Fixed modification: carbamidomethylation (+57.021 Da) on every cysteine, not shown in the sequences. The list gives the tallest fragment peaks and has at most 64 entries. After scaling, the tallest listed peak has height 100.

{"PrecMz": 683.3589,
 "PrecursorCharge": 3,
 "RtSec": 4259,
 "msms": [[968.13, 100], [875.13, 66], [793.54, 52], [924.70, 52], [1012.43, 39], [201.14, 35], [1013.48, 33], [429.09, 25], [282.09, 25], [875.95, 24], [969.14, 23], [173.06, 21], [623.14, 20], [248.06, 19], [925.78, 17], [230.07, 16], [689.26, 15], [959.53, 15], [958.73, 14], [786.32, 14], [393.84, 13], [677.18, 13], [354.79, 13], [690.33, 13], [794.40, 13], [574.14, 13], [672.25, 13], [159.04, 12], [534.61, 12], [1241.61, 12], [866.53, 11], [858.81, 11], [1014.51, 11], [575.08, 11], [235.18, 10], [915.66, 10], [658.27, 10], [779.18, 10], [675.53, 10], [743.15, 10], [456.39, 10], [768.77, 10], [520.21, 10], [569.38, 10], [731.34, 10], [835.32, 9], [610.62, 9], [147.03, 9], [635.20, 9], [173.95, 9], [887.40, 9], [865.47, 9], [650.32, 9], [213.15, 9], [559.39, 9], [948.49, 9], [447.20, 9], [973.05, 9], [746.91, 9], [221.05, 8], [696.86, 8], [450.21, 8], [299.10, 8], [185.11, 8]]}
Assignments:
- 147.03: y1
- 173.06: a2
- 201.14: b2
- 230.07: y2-H2O
- 248.06: y2
- 282.09: b3-H2O
- 574.14: y4
- 689.26: y5
- 743.15: y12²⁺
- 793.54: y13²⁺
- 875.13: y14²⁺
- 915.66: y7 or y15-H2O²⁺
- 924.70: y15²⁺
- 968.13: y16²⁺
- 1012.43: y8
- 1241.61: y10
Shortlist:
#1 ISVYTDQTKPLIDYYTK (99%)
Modified residues: none
Formula: C95H146N20O30
Theoretical neutral mass: 2047.0514 Da
Explained intensity: 46%
Backbone bonds with an ion: 11 of 16
From protein: Adenylate kinase (adk, D6GQ51)
Protein's organism: Filifactor alocis
Measured neutral mass: 2047.055 Da

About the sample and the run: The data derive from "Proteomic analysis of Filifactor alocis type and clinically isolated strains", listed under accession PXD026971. The sample was prepared from Filifactor alocis. Sample conditions: material: cells; medium: fastidious anaerobe agar; time: 3 days; extract: tryptic digest (PreOmics iST). The sample was digested using trypsin. The fragmentation method was HCD, and the measurements were made on Orbitrap Fusion. Low-resolution MS/MS; allow 0.5 m/z on fragment masses.